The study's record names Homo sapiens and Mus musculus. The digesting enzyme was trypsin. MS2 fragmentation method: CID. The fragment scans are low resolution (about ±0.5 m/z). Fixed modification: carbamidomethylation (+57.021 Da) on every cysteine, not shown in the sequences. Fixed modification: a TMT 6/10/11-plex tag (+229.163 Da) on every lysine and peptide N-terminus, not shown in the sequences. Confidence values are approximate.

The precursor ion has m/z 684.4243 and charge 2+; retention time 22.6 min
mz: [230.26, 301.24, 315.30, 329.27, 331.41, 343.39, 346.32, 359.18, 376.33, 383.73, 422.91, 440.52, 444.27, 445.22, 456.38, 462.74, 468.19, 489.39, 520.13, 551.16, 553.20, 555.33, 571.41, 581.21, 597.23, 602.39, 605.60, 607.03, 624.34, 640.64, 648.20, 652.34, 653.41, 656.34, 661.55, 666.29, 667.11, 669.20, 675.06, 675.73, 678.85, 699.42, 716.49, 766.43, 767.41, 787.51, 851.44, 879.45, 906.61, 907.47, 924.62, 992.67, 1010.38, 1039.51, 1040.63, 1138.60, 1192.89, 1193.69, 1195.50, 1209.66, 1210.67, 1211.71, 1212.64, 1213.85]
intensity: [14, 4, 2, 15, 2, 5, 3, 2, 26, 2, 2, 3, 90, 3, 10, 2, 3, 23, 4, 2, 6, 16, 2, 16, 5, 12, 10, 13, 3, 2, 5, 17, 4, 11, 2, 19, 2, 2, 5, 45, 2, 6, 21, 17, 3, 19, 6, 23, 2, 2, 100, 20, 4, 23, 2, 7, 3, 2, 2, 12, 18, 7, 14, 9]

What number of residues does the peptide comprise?
Length: 8 residues.

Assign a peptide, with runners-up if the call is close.
VDHANIIK (near certain)

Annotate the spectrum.
301.24 (a1); 329.27 (b1); 376.33 (y1); 383.73 (b5(2+)); 444.27 (b2); 445.22 (b2+i); 462.74 (y6(2+)); 489.39 (y2); 553.20 (a3); 581.21 (b3); 602.39 (y3); 624.34 (a4); 652.34 (b4); 653.41 (b4+i); 675.73 (p-18(2+)); 699.42 (y4-17); 716.49 (y4); 766.43 (b5); 767.41 (b5+i); 787.51 (y5); 851.44 (a6); 879.45 (b6); 906.61 (y6-18); 907.47 (y6-17); 924.62 (y6); 992.67 (b7); 1039.51 (y7); 1040.63 (y7+i)

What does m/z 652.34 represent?
mz=652.34; ion=b4; description=the first 4 residues (VDHA), charge 1+

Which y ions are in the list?
y1, y2, y3, y4, y5, y6 and y7.